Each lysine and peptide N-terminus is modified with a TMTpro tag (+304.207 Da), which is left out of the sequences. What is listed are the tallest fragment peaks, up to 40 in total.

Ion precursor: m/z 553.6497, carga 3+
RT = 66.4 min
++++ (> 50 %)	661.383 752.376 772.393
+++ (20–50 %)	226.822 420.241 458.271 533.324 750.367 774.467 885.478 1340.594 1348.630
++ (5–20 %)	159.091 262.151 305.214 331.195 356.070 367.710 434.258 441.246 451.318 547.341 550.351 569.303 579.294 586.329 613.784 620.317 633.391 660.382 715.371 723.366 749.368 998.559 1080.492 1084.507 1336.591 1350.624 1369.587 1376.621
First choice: DLQILGEQPVSR 99%
Molecular formula: C66[13C]7H124N18[15N]2O23
Error: -3.1 ppm
Explained intensity: 54%
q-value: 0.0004
Species: Bdellovibrio bacteriovorus
Stretches of unproven order: P9-V10, S11-R12
Peak identities: 262.151 y2 | 305.214 intact tag | 420.241 b1 | 441.246 y4-NH3 | 458.271 y4 | 533.324 b2 | 569.303 y5-NH3 | 586.329 y5 | 633.391 a3 | 661.383 b3 | 715.371 y6 | 772.393 y7 | 774.467 b4 | 885.478 y8 | 998.559 y9

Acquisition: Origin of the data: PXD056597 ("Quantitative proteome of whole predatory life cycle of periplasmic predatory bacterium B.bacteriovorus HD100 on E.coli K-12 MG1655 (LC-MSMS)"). The sample originates from Bdellovibrio bacteriovorus HD100. The sample: strain: HD100 and K-12 MG1655; material: cell pellet; genotype: wild type; medium: Ca/HEPES buffer. Digested with trypsin. Instrument of acquisition: Orbitrap Fusion Lumos.